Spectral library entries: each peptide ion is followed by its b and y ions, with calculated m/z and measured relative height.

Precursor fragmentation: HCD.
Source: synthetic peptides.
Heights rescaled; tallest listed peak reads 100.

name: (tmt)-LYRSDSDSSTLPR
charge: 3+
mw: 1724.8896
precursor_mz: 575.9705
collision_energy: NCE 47
mz: [175.119, 193.132, 272.172, 331.713, 343.254, 375.229, 385.256, 432.742, 476.258, 486.303, 506.318, 533.772, 573.336, 577.288, 620.804, 660.367, 671.328, 692.329, 749.451, 775.394, 776.396, 862.427, 864.478, 951.510, 977.453, 1064.485, 1066.537, 1153.569]
rel_int: [100, 1, 82, 24, 88, 6, 21, 65, 9, 21, 50, 88, 22, 15, 12, 66, 3, 4, 1, 10, 6, 22, 9, 1, 7, 16, 13, 1]
assignment: ["y1", "y3++", "y2", "b3++", "b1", "b4++", "y3", "b5++", "b6++", "y4", "b2", "b7++", "y5", "b8++", "b9++", "y6", "b10++", "y12++", "b4", "y7", "b12++", "y8", "b5", "b6", "y9", "y10", "b7", "b8"]

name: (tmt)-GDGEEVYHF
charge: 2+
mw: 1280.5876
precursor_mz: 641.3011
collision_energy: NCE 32
mz: [287.192, 303.145, 402.219, 466.208, 558.762, 565.277, 588.283, 717.325, 816.394, 880.384, 979.457]
rel_int: [2, 73, 32, 15, 37, 4, 7, 43, 70, 5, 100]
assignment: ["b1", "y2", "b2", "y3", "b8++", "y4", "b4", "b5", "b6", "y7", "b7"]

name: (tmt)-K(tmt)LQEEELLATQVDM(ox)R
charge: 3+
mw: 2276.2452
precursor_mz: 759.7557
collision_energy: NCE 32
mz: [175.119, 294.218, 322.154, 350.760, 414.789, 437.181, 479.310, 536.250, 543.832, 587.428, 608.353, 664.308, 664.895, 700.512, 721.437, 756.956, 765.356, 807.479, 828.571, 836.393, 871.509, 921.043, 949.477, 957.613, 978.556, 1052.074, 1062.561, 1086.656, 1191.604, 1215.698, 1320.646, 1328.783, 1441.867, 1449.689, 1512.904]
rel_int: [7, 5, 51, 6, 15, 3, 19, 4, 27, 4, 84, 3, 100, 2, 70, 50, 11, 17, 1, 18, 11, 5, 11, 2, 46, 3, 11, 2, 2, 5, 2, 6, 4, 1, 3]
assignment: ["y1", "b1++", "y2", "b2++", "b3++", "y3", "b4++", "y4", "b5++", "b1", "b6++", "y5", "b7++", "b2", "b8++", "b9++", "y6", "b10++", "b3", "y7", "b11++", "b12++", "y8", "b4", "b13++", "b14++", "y9", "b5", "y10", "b6", "y11", "b7", "b8", "y12", "b9"]